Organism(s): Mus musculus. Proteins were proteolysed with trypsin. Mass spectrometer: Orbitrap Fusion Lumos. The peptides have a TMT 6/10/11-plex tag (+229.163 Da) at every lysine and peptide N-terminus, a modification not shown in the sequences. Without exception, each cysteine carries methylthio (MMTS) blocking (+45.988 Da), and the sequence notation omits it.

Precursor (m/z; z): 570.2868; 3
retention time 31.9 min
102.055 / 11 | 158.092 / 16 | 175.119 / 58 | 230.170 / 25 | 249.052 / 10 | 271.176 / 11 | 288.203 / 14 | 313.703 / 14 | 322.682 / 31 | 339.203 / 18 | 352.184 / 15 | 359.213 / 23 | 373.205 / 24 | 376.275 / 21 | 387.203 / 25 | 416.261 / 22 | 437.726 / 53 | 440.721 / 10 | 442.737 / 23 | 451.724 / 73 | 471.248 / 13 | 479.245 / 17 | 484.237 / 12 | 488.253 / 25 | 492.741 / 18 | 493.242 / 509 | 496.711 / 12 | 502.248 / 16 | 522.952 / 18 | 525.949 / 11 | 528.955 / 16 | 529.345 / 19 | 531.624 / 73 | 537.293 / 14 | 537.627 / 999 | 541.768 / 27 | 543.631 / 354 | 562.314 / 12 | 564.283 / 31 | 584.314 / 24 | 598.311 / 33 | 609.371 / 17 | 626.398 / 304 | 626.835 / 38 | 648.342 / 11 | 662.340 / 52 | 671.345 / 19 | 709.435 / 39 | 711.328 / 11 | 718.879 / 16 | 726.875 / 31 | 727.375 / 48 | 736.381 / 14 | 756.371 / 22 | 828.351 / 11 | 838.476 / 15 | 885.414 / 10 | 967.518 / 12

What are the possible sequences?
* EEREET[Phospho]PIQLR [0.99]

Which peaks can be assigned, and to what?
- 102.055: imm. E
- 158.092: y1-NH3
- 175.119: y1
- 230.170: intact tag
- 271.176: y2-NH3
- 288.203: y2
- 313.703: y5++
- 322.682: b3++
- 339.203: internal-PIQ
- 359.213: b1
- 387.203: b4++
- 416.261: y3
- 451.724: b5++
- 488.253: b2
- 493.242: b6-H3PO4++
- 529.345: y4
- 537.627: p-H3PO4+++
- 541.768: b7-H3PO4++
- 562.314: y9-H3PO4++
- 564.283: p-H2O+++
- 598.311: b8-H3PO4++
- 609.371: y5-NH3
- 626.398: y5
- 626.835: y10-H3PO4++
- 662.340: b9-H3PO4++
- 709.435: y6-H3PO4
- 711.328: b9++
- 718.879: b10-H3PO4++
- 756.371: b4-NH3
- 838.476: y7-H3PO4
- 885.414: b5-NH3
- 967.518: y8-H3PO4

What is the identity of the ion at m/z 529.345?
Peak m/z 529.345 -> y4: the last 4 residues (IQLR), charge 1+.